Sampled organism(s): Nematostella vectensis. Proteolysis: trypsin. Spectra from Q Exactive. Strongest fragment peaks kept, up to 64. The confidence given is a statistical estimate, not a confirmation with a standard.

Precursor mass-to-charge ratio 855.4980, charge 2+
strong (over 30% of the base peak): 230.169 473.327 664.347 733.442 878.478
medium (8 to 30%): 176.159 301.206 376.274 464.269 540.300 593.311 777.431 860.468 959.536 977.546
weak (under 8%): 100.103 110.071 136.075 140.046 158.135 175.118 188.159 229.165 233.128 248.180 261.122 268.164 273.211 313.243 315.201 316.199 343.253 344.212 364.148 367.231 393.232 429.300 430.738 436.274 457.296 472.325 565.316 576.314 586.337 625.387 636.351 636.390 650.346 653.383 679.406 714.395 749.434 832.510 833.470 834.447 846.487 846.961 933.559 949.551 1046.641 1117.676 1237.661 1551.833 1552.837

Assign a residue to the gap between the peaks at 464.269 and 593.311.
For a gap of 129.042, the match is glutamate (E), with residue mass 129.043.

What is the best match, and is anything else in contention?
[+229.1629]-AYEAITVPYPK[+229.1629]
P(correct): 0.99

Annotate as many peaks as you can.
136.075 -> imm Y; 230.169 -> cleaved tag; 233.128 -> int PY-28; 261.122 -> int PY; 273.211 -> a1; 301.206 -> b1; 364.148 -> int YEA; 376.274 -> y1; 436.274 -> a2; 464.269 -> b2; 473.327 -> y2; 565.316 -> a3; 593.311 -> b3; 636.351 -> a4; 636.390 -> y3; 664.347 -> b4; 733.442 -> y4; 749.434 -> a5; 777.431 -> b5; 832.510 -> y5; 846.487 -> p-18^2; 860.468 -> b6-18; 878.478 -> b6; 933.559 -> y6; 949.551 -> a7; 959.536 -> b7-18; 977.546 -> b7; 1046.641 -> y7; 1117.676 -> y8; 1237.661 -> b9

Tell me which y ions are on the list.
y1, y2, y3, y4, y5, y6, y7 and y8.

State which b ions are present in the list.
b1, b2, b3, b4, b5, b6, b7 and b9.

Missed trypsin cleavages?
The peptide contains none.